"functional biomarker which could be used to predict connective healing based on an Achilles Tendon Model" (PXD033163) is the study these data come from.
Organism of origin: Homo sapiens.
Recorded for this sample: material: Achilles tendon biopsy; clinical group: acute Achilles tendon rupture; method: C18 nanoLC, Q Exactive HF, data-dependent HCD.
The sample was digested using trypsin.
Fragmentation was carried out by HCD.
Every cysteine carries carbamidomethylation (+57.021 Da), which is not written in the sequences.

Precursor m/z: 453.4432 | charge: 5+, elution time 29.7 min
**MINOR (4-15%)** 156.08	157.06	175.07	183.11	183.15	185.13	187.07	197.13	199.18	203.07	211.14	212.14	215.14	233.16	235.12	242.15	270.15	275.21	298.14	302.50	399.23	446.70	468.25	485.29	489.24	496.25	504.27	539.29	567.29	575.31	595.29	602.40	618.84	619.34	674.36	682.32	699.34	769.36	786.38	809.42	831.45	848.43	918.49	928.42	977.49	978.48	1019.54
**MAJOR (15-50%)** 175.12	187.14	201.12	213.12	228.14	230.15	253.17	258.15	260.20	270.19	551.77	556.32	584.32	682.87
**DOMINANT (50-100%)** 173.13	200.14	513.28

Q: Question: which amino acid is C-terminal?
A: Lysine, written K.

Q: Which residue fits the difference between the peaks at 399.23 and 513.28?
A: Difference 114.05, in line with asparagine (N) (residue mass 114.04).

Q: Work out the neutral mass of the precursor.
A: First m/z − 1.00728, then × 5: 2262.180 Da.

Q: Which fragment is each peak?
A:
y2+ +LK: 260.20
y4+ +DE: 504.27
y5+ +A: 575.31
y7+ +PH: 809.42
y11++: 618.84
y12++ +Q: 682.87
b2+ +LR: 270.19
b3+ +E: 399.23
b4+ +N: 513.28
b5+ +A: 584.32
b6+ +D: 699.34
b7+ +S: 786.38
y12-NH3++: 674.36
b2-NH3+: 253.17
b4-NH3+: 496.25
b5-NH3+: 567.29
b6-NH3+: 682.32
b7-NH3+: 769.36
a4+: 485.29
a5+: 556.32
y11++ 13C: 619.34

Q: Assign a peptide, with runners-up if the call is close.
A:
- LRENADSLQASLRPHADELK, near certain, 99%

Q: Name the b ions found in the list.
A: b2, b3, b4, b5, b6 and b7.

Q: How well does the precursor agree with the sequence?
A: By calculation the m/z is 453.4416, which means an error of +3.5 ppm.

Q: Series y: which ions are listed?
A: y2, y4, y5, y7, y11 and y12.